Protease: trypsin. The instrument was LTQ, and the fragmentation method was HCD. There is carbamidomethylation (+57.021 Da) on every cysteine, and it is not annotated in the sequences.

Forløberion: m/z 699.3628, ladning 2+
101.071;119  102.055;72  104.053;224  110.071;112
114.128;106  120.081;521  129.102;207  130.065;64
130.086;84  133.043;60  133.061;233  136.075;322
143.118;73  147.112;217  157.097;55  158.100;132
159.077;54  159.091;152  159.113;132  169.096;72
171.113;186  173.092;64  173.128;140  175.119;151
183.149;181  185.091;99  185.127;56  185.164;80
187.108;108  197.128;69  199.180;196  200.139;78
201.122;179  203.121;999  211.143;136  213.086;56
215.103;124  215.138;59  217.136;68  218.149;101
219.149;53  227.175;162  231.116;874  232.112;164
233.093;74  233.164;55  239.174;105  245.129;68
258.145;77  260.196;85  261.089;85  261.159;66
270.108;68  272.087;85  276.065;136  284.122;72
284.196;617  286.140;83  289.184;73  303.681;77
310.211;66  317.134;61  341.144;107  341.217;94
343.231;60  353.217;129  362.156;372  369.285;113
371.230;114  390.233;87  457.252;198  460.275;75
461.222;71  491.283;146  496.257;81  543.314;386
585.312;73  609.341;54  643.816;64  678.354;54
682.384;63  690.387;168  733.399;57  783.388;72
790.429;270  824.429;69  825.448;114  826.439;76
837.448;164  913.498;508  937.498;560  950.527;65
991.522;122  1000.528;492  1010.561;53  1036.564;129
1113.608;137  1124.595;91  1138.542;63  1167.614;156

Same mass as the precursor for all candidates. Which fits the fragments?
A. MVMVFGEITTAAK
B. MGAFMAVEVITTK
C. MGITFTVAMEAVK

Which one? A, MVMVFGEITTAAK. Matched b and y ions per candidate: 13 for A, 1 for B and 1 for C.

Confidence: 99%
Peak labels: 102.055 = E immonium, 104.053 = M immonium, 120.081 = F immonium, 129.102 = y1-H2O, 130.086 = y1-NH3, 147.112 = y1, 200.139 = y2-H2O, 201.122 = y2-NH3, 203.121 = a2, 218.149 = y2, 231.116 = b2, 289.184 = y3, 362.156 = b3, 390.233 = y4, 461.222 = b4, 491.283 = y5, 733.399 = y7, 790.429 = y8, 937.498 = y9, 1036.564 = y10, 1167.614 = y11